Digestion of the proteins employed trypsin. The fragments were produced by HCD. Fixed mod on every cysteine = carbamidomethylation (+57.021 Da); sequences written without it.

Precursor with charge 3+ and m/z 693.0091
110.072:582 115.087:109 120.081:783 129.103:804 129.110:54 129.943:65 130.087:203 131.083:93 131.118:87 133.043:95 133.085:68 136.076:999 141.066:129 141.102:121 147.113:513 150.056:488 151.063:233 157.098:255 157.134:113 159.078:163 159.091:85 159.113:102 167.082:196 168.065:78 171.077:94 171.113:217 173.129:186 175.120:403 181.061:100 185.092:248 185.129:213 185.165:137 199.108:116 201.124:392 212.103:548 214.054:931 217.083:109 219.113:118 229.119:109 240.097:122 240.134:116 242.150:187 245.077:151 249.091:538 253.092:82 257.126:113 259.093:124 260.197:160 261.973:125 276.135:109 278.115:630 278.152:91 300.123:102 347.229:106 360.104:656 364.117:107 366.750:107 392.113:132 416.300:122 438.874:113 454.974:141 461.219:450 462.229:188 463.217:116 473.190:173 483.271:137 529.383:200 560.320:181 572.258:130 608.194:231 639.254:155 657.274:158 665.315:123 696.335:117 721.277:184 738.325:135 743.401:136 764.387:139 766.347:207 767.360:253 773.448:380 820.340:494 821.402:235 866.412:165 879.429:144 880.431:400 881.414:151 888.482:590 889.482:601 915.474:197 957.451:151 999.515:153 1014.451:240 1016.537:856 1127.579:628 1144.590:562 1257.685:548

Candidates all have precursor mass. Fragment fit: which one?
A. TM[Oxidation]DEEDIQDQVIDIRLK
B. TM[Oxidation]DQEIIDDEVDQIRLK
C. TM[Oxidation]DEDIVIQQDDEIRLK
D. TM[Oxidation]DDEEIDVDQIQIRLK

Option C.

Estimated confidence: 99%
What each peak is: 129.103 = y1-H2O; 130.087 = y1-NH3; 147.113 = y1; 185.092 = b2-CH4SO; 249.091 = b2; 260.197 = y2; 360.104 = DED internal; 364.117 = b3; 392.113 = M[Oxidation]DE internal; 416.300 = y3; 473.190 = DEDI internal; 529.383 = y4; 608.194 = b5; 657.274 = b6-CH4SO; 721.277 = b6; 773.448 = y6; 820.340 = b7; 888.482 = y7; 889.482 = y7 isotope; 957.451 = b16-NH3++; 999.515 = y8-NH3; 1016.537 = y8; 1127.579 = y9-NH3; 1144.590 = y9; 1257.685 = y10